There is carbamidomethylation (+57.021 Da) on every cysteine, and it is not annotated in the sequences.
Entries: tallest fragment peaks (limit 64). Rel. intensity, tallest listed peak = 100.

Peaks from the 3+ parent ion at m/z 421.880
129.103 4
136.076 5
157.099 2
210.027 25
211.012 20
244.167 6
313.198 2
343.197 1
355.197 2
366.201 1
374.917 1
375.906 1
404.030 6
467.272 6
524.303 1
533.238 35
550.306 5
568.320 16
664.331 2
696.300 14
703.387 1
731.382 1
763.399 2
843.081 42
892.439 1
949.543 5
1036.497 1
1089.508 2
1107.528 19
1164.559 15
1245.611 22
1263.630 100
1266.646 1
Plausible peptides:
- GVRPGTYCEPK (prob. 0.90)
Molecular formula: C54H86N16O17S; Calculated monoisotopic mass: 1262.6078 Da; Explained intensity: 33%
What each peak is: 129.103 = a2, 136.076 = imm. Y, 157.099 = b2, 244.167 = y2, 313.198 = b3, 355.197 = y3-H2O, 366.201 = b7++, 467.272 = b5, 533.238 = y4, 550.306 = b6-H2O, 568.320 = b6, 696.300 = y5, 703.387 = a7, 731.382 = b7, 1089.508 = y9-H2O, 1107.528 = y9

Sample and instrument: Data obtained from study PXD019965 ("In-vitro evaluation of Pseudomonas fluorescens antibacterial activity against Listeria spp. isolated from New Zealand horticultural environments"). The sample under study is from Pseudomonas fluorescens. Conditions of this sample: material: cells; medium: BHI broth; time: 24 h growth; extract: whole-cell lysate, tryptic digest. Protein digestion was performed with trypsin. Instrument used: TripleTOF 6600.